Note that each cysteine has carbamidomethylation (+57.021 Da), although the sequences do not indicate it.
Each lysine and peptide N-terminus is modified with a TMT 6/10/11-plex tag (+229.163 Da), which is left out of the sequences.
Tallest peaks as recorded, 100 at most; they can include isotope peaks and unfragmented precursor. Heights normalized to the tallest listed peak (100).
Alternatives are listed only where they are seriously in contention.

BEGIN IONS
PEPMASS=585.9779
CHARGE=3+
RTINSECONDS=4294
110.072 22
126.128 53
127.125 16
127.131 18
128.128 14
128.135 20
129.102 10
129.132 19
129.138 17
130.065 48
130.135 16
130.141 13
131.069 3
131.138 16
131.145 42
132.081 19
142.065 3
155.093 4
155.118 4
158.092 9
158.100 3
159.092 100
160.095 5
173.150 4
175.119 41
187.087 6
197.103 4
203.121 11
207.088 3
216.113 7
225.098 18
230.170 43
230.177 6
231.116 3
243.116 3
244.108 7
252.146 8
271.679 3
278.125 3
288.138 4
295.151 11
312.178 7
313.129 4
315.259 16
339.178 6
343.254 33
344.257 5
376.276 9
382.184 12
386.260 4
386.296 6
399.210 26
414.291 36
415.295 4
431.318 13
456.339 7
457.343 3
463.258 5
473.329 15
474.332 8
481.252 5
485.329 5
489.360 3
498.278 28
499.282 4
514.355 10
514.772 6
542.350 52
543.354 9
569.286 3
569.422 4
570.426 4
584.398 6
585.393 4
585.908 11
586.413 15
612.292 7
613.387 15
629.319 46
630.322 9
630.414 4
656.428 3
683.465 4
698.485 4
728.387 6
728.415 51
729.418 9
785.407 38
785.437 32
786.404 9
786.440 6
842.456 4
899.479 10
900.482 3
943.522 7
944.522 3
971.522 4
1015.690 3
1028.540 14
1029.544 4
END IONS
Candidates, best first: {"LAQAN[+0.9840]GWGVMVSHR": "secure"}
Modified residues: deamidation on N5
Formula: C74[13C]4H123N22[15N]O21S
Calculated mass: 1754.9089 Da
Precursor error: +1.7 ppm
Share of listed intensity explained: 78%
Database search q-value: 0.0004
From protein: Alpha-enolase (ENO1, P06733)
Position in protein: 359-372
Labelled peaks: 175.119 is y(1); 312.178 is y(2); 399.210 is y(3); 498.278 is y(4); 629.319 is y(5); 728.387 is y(6); 785.407 is y(7); 343.254 is b(1); 414.291 is b(2); 542.350 is b(3); 613.387 is b(4); 728.415 is b(5); 785.437 is b(6); 971.522 is b(7); 1028.540 is b(8); 158.092 is y(1)-NH3; 295.151 is y(2)-NH3; 382.184 is y(3)-NH3; 481.252 is y(4)-NH3; 612.292 is y(5)-NH3; 315.259 is a(1); 386.296 is a(2); 514.355 is a(3); 585.393 is a(4); 943.522 is a(7); 197.103 is int(SH-CO); 203.121 is int(VM-CO); 207.088 is int(SH-H2O); 216.113 is int(GW-CO); 225.098 is int(SH); 231.116 is int(VM); 244.108 is int(GW); 288.138 is int(GVM); 110.072 is Imm-H; 159.092 is Imm-W; 230.170 is tag ion; 126.128 is reporter; 127.125 is reporter; 127.131 is reporter; 128.128 is reporter; 128.135 is reporter; 129.132 is reporter; 129.138 is reporter; 130.135 is reporter; 130.141 is reporter; 131.138 is reporter; 131.145 is reporter; 160.095 is Imm-W 13C; 344.257 is b(1) 13C; 415.295 is b(2) 13C; 499.282 is y(4) 13C; 543.354 is b(3) 13C; 630.322 is y(5) 13C; 729.418 is b(5) 13C; 786.404 is y(7) 13C; 786.440 is b(6) 13C; 944.522 is a(7) 13C; 1029.544 is b(8) 13C

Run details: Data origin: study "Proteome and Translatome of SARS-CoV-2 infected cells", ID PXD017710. Organism: Homo sapiens. The sample: run type: fraction series; material: cells; fraction: 8. Proteolysis was carried out with trypsin. Mass spectrometer: Q Exactive HF. Fragmentation method: HCD.